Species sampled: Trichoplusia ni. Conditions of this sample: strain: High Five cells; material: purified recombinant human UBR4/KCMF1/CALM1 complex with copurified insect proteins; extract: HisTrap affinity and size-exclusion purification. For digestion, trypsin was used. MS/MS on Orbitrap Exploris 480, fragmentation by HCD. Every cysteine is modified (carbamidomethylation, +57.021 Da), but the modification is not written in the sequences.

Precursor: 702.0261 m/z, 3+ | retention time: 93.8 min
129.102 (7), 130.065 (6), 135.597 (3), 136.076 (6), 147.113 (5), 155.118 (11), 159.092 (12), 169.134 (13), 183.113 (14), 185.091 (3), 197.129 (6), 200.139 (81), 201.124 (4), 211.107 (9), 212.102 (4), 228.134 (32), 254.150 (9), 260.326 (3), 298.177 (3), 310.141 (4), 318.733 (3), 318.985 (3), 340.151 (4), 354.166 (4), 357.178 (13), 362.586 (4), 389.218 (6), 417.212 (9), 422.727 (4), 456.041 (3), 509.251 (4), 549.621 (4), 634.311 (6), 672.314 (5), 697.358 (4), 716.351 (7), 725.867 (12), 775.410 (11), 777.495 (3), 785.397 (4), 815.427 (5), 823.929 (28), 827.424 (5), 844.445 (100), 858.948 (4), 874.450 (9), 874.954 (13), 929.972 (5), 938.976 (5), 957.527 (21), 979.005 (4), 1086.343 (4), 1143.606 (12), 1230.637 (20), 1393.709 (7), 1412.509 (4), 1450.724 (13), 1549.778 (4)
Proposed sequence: NLETPVGYSWLPLCRNGK
Posterior probability: 0.99
Modified residues: only the fixed ones; Monoisotopic mass: 2103.0571 Da; Precursor error: -0.3 ppm; Share of listed intensity explained: 80%; Backbone bonds with an ion: 12 of 17; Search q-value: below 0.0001; Source protein: Dedicator of cytokinesis protein 7 isoform X1 (LOC113501546, A0A7E5WCS8); Species: Trichoplusia ni; Observed mass: 2103.056 Da; Stretches of unproven order: N1-L2, P12-L13, C14-G17
Peak identities: {"844.445": "y_7", "200.139": "a_2", "228.134": "b_2", "823.929": "y_14++", "957.527": "y_8", "1230.637": "y_10", "357.178": "b_3", "1450.724": "y_12", "169.134": "internal-PV-CO", "874.954": "y_15++ isotope", "159.092": "Imm-W", "1143.606": "y_9", "725.867": "y_12++", "775.410": "y_13++", "417.212": "internal-PVGY", "211.107": "b_2-NH3", "874.450": "y_15++", "254.150": "internal-PVG", "129.102": "y_1-H2O", "1393.709": "y_11", "136.076": "Imm-Y", "634.311": "y_5", "197.129": "internal-PV", "938.976": "y_16++", "929.972": "y_16-H2O++", "827.424": "y_7-NH3", "147.113": "y_1", "422.727": "y_7++", "697.358": "y_11++", "340.151": "b_3-NH3", "1549.778": "y_13", "298.177": "internal-TPV"}